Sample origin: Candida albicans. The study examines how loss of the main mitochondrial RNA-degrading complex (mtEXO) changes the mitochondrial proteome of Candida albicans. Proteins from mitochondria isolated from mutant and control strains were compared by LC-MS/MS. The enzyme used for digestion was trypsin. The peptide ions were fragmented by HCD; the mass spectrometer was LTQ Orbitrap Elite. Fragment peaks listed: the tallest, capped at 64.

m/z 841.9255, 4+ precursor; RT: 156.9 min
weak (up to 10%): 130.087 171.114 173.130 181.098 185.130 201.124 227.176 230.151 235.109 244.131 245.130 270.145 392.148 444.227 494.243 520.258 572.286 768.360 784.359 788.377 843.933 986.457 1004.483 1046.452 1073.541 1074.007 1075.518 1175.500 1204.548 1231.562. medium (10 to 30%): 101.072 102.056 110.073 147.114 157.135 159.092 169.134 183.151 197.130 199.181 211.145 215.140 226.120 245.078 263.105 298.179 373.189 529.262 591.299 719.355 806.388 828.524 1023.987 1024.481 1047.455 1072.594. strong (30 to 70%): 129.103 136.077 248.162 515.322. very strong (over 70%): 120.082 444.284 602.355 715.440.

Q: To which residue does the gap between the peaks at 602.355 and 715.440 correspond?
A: Measured gap 113.085 versus residue mass 113.084: a match to leucine or isoleucine (L/I).

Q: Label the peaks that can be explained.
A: y1 = 147.114 | y2 = 248.162 | y4 = 444.284 | y5 = 515.322 | y6 = 602.355 | y7 = 715.440 | y8 = 828.524 | y10 = 1072.594 | b2 = 245.130 | b3 = 373.189 | b4 = 520.258 | b5 = 591.299 | b6 = 719.355 | b7 = 806.388 | b9 = 1004.483 | b10 = 1075.518 | b18^2 = 1023.987 | y1-H2O = 129.103 | y1-NH3 = 130.087 | y2-H2O = 230.151 | b7-H2O = 788.377 | int PV-CO = 169.134 | int SI-CO = 173.130 | int PV = 197.130 | int IL-CO = 199.181 | int SI = 201.124 | int PQ = 226.120 | int IL = 227.176 | int FD-CO = 235.109 | int DK = 244.131 | int DE = 245.078 | int FD = 263.105 | int PTA = 270.145 | int PVT = 298.179 | int FDE = 392.148 | int PQFA = 444.227 | int PQFAQ = 572.286 | immonium Q = 101.072 | immonium E = 102.056 | immonium F = 120.082 | immonium Y = 136.077 | b18^2 iso1 = 1024.481

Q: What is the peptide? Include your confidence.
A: FPQFAQSPTASSIYDKYDVFDEILSAPVTK (confident, 99%)